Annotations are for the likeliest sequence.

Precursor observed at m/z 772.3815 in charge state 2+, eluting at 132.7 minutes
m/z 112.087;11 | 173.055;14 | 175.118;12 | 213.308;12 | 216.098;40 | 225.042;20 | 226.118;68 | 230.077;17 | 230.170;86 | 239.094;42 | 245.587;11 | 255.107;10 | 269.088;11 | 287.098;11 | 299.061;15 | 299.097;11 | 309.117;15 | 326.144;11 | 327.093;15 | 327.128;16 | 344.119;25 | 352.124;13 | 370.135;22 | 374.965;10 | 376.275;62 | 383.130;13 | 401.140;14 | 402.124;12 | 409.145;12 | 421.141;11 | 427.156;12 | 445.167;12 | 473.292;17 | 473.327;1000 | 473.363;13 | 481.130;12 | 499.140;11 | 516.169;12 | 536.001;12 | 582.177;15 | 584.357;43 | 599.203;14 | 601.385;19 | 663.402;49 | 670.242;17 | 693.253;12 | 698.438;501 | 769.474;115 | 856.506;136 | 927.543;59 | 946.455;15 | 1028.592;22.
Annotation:
* 376.275 = y1 +K(tmt)
* 473.327 = y2 +P
* 601.385 = y3 +Q
* 698.438 = y4 +P
* 769.474 = y5 +A
* 856.506 = y6 +S
* 927.543 = y7 +A
* 1028.592 = y8 +T
* 173.055 = b2 +DG
* 230.077 = b3 +G
* 402.124 = b5 +DG
* 516.169 = b6 +N
* 584.357 = y3-NH3
* 327.093 = b4-H2O
* 499.140 = b6-NH3
* 599.203 = b7-H2O
* 670.242 = b8-H2O
* 216.098 = int NT
* 226.118 = int PQ
* 287.098 = int DGN
* 344.119 = int GDGN
* 230.170 = tag ion
Assignment: DGGDGNTASAPQPK(tmt) (99%)
Share of listed intensity explained: 83%
Backbone bonds with an ion: 11 of 13
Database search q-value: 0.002
Species: Chlamydomonas reinhardtii
Measured neutral mass: 1542.748 Da

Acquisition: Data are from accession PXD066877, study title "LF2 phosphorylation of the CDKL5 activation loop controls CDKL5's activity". The sample was sourced from Chlamydomonas reinhardtii. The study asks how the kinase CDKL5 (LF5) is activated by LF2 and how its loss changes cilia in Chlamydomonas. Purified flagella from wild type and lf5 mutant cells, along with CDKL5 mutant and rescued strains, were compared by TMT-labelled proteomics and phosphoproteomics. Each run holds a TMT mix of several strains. Sample details: method: TMT 6-plex, Q Exactive Plus. Enzymatic digestion was performed using trypsin. Which fragmentation method? HCD.